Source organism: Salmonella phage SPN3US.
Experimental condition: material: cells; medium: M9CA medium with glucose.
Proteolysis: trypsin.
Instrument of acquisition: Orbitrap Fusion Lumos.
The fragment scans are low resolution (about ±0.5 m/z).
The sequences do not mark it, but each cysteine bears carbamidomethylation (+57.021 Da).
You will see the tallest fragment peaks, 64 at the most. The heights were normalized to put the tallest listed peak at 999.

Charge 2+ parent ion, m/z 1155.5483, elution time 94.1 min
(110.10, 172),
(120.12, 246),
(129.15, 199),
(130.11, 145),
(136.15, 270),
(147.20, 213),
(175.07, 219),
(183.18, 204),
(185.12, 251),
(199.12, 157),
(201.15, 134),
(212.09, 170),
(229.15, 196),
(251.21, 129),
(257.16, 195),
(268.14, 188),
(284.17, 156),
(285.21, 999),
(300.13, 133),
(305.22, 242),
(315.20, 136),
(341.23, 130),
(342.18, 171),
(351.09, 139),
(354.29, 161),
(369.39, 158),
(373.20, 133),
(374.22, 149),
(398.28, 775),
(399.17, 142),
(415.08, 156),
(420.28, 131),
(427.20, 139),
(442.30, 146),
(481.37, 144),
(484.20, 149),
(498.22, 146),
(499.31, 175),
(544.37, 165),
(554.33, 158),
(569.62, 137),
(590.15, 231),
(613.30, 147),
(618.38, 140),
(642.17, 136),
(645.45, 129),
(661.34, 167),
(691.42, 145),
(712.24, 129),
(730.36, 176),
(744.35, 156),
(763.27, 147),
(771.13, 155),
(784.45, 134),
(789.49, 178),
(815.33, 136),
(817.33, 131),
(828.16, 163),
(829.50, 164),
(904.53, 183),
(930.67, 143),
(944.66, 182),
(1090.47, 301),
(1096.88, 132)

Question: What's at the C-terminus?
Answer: It is lysine (K).

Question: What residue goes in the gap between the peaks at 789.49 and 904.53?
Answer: Difference 115.04, in line with aspartate (D) (residue mass 115.03).

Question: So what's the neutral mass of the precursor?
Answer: Subtract 1.00728 from the m/z and multiply the result by 2: 2309.082 Da.

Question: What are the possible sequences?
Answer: FHLTCAVDYIWDQAGIDSAK (prob. 0.99)

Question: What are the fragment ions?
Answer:
110.10,imm H
129.15,y1-H2O
136.15,imm Y
147.20,y1
201.15,y2-NH3
257.16,a2
285.21,b2
305.22,y3
398.28,b3
399.17,b3 13C
420.28,y4
481.37,b4-H2O
499.31,b4
661.34,y7
730.36,b6
789.49,y8
829.50,b7
904.53,y9
1090.47,y10

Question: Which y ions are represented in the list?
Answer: y1, y3, y4, y7, y8, y9 and y10.

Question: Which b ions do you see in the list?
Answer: b2, b3, b4, b6 and b7.

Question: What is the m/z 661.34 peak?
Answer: The peak at m/z 661.34 is assigned to y7, which represents the last 7 residues (AGIDSAK), charge 1+.